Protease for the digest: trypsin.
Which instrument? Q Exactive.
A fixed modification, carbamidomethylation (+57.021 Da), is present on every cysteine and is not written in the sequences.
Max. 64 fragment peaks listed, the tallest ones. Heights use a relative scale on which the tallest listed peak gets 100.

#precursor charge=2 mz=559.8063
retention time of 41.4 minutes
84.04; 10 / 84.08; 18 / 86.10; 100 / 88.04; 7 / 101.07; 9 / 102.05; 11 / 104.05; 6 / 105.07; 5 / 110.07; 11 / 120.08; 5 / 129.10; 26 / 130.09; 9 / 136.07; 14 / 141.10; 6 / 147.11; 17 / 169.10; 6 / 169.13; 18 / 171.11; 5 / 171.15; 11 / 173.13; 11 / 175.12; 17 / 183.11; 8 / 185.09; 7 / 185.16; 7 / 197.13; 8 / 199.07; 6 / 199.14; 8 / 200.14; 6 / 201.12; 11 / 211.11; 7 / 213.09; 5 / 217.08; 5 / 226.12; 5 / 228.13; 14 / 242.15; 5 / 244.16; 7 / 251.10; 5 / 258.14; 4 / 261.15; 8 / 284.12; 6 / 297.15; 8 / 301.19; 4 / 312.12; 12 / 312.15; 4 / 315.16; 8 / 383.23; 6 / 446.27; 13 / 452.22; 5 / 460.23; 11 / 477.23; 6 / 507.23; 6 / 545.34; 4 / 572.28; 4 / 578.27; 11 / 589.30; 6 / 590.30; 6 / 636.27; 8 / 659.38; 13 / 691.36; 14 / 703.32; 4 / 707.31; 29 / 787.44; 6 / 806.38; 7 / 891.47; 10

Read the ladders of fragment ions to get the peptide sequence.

From precursor m/z 559.8063 and charge 2+, the neutral mass comes to 1117.598 Da.

The y series is read from the C-terminus and starts from water plus a proton (19.018):
y1 147.11: +128.09 = K
y2 261.15: +114.04 = N
y4 477.23: +216.08 = a gap that could be D + T, or E + S
y5 578.27: +101.04 = T
y6 691.36: +113.09 = L/I
y8 891.47: +200.11 = a gap that could be L/I + S, or T + V
Difference between MH+ and the last y ion: 227.14 = a gap that could be A + R, or L/I + N, or Q + V

Start at 1.007 (a proton) and follow the b series from the N-terminus:
b2 228.13: +227.12 = a gap that could be A + R, or L/I + N, or Q + V
b3 315.16: +87.03 = S

From b 315.16, y 691.36 and the neutral mass: 113.09 = L/I

What the steps support is {227.12}SLLT{216.08}NK; they leave the rest open. Read L as L or I.

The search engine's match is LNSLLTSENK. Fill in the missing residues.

The gap of 227.12 is LN, calculated 227.127.
The gap of 216.08 is SE, calculated 216.075.
The peptide's calculated mass is 1117.598 Da.

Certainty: very high
Assigned peaks: 147.11: y1+ +K, 261.15: y2+ +N, 477.23: y4+ +SE, 578.27: y5+ +T, 691.36: y6+ +L, 891.47: y8+ +SL, 228.13: b2+ +LN, 315.16: b3+ +S, 129.10: y1-H2O+, 130.09: y1-NH3+, 211.11: b2-NH3+, 297.15: b3-H2O+, 200.14: a2+, 84.04: imm E-H2O, 84.08: imm K-NH3, 86.10: imm L/I, 102.05: imm E